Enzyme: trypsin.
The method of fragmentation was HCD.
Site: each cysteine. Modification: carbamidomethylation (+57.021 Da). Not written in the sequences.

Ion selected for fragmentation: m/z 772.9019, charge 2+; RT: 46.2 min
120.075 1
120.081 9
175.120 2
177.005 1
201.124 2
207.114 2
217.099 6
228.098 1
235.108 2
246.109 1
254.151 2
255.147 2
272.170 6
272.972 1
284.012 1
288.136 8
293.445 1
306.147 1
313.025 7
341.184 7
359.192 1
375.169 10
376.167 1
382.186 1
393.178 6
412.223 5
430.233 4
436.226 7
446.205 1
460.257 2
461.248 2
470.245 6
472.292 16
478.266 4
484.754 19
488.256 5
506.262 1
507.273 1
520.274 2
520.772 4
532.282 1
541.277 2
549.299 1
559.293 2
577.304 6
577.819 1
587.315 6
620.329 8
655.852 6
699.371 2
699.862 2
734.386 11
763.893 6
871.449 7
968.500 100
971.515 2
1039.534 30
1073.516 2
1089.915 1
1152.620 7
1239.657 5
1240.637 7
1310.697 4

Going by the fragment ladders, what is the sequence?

Neutral mass 1543.789 Da (precursor m/z 772.9019, 2+).

Take water plus a proton (19.018) as the start and read the y series from the C-terminus:
y1 175.120: +156.102 = R
y2 272.170: +97.050 = P
y4 472.292: +200.122 = a gap consistent with L/I + S, or T + V
y5 587.315: +115.023 = a mass that would fit D
y6 734.386: +147.071 = F
y7 871.449: +137.063 = H
y8 968.500: +97.051 = P
y9 1039.534: +71.034 = A
y10 1152.620: +113.086 = L/I
y11 1239.657: +87.037 = S
y12 1310.697: +71.040 = A
From the end of the y ladder to the whole peptide (MH+): 234.10 = a gap consistent with A + Y, or F + S, or H + P

The b ions, taken from the N-terminus, build up from a proton (1.007):
b2 235.108: +234.101 = a gap consistent with A + Y, or F + S, or H + P
b3 306.147: +71.039 = A
b4 393.178: +87.031 = S
b5 506.262: +113.084 = L/I
b6 577.304: +71.042 = A
b? 1073.516: +496.212 = an open gap

The steps fix (234.101 Da)ASLAPHF(115.023 Da)(200.122 Da)PR, where a mass stands for residues that they leave open. I and L are not distinguished.

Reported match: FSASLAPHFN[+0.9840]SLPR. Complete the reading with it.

FS weighs 234.100, for the gap of 234.101.
N[+0.9840] weighs 115.027, for the gap of 115.023.
SL weighs 200.116, for the gap of 200.122.
Its calculated mass is 1543.778 Da, and the precursor gives 1543.789.

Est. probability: 99%
Interpreted peaks:
175.120 y1
272.170 y2
472.292 y4
587.315 y5
734.386 y6
871.449 y7
436.226 y7++
968.500 y8
484.754 y8++
1039.534 y9
520.274 y9++
1152.620 y10
1239.657 y11
620.329 y11++
1310.697 y12
655.852 y12++
699.371 y13++
235.108 b2
306.147 b3
393.178 b4
506.262 b5
577.304 b6
1073.516 b10
255.147 y2-NH3
217.099 b2-H2O
288.136 b3-H2O
375.169 b4-H2O
488.256 b5-H2O
559.293 b6-H2O
207.114 a2
478.266 a5
763.893 precursor-H2O++
201.124 int(SL)
228.098 int(SAS-H2O)
246.109 int(SAS)
359.192 int(SASL)
120.081 imm(F)